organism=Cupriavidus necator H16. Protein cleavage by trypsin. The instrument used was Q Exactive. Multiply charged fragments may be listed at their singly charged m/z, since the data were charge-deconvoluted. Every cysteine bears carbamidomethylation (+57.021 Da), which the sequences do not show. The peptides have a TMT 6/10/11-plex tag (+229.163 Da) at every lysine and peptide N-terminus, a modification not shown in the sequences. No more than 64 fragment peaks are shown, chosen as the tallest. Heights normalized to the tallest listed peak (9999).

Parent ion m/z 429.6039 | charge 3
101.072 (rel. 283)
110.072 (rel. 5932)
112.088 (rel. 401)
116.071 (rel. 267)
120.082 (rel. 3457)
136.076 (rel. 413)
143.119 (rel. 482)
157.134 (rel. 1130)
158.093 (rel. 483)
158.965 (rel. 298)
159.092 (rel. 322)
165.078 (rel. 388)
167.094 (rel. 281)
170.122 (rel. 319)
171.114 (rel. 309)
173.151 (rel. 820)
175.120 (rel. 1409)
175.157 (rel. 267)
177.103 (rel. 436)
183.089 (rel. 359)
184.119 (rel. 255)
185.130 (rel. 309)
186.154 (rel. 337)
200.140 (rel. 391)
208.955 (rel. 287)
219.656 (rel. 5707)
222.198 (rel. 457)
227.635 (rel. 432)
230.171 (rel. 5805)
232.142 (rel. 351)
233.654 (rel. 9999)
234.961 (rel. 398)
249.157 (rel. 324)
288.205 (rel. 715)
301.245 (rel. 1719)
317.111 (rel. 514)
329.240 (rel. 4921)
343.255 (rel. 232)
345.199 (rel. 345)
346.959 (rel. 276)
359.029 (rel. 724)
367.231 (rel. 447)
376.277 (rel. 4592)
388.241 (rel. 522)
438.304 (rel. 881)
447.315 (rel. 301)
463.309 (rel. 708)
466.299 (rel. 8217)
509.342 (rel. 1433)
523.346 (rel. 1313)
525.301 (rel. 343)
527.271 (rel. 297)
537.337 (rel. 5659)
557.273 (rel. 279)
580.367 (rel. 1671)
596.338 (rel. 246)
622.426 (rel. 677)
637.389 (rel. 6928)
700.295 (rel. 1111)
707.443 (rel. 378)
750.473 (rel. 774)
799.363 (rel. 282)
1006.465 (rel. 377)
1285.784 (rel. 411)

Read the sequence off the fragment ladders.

The 3+ precursor at m/z 429.6039 corresponds to a neutral mass of 1285.790 Da.

y-ion series, C-terminus onward, starting at 19.018 (water plus a proton):
y1 376.277: +357.259 = K(+229.16)
y2 523.346: +147.069 = F
y3 580.367: +57.021 = G
y4 637.389: +57.022 = G
y5 750.473: +113.084 = L/I
Gap from the last y ion to MH+: 536.32 = residues not identified by this step

With a proton (1.007) as the starting point, the b ladder from the N-terminus reads:
b1 329.240: +328.233 = V with the terminal +229.16
b2 466.299: +137.059 = H
b3 537.337: +71.038 = A
b5 707.443: +170.106 = maybe A + V, or G + L/I; order not shown
The gap from the last b ion to the whole peptide (MH+, less water) is 561.34, which corresponds to residues not identified by this step

This spectrum was matched to VHALGGFK, which has a computed mass of 1285.791 Da. The masses do not tell L from I, so that choice is not read from the ladders.

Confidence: 99%
Identified fragments: 233.65 -> b(2)^2+, 466.30 -> b(2), 637.39 -> y(4), 110.07 -> imm(H), 230.17 -> cleaved tag, 537.34 -> b(3), 329.24 -> b(1), 376.28 -> y(1), 120.08 -> imm(F), 301.25 -> a(1), 580.37 -> y(3), 509.34 -> a(3), 523.35 -> y(2), 157.13 -> internal-AL-CO, 438.30 -> a(2), 750.47 -> y(5), 143.12 -> internal-LG-CO, 367.23 -> y(5)-NH3^2+, 707.44 -> b(5), 171.11 -> internal-LG, 185.13 -> internal-AL